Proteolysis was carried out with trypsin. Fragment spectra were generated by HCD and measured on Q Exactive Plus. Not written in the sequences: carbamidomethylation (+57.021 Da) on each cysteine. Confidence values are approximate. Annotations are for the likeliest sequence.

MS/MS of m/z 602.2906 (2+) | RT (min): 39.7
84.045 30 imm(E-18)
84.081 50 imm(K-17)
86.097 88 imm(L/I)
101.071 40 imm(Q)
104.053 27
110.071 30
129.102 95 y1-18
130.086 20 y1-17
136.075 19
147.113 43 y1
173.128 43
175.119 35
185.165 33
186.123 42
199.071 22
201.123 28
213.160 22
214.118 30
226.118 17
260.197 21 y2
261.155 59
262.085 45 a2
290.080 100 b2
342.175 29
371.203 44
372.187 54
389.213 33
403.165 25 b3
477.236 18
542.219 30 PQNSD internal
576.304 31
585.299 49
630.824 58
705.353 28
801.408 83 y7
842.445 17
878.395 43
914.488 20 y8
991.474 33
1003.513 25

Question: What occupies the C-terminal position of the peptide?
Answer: It is lysine (K).

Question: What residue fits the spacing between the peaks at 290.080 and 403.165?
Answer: Between the peaks lies a gap of 113.085, matching leucine or isoleucine (L/I), for which the residue mass is 113.084.

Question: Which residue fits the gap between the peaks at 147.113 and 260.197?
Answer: Measured gap 113.084 versus residue mass 113.084: a match to leucine or isoleucine (L/I).

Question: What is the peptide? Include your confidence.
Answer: {"CELPQNSDIK": 0.90}

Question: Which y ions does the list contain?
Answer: y1, y2, y7 and y8.

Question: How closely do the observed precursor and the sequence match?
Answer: Error +5.4 ppm vs. calculated m/z 602.2873.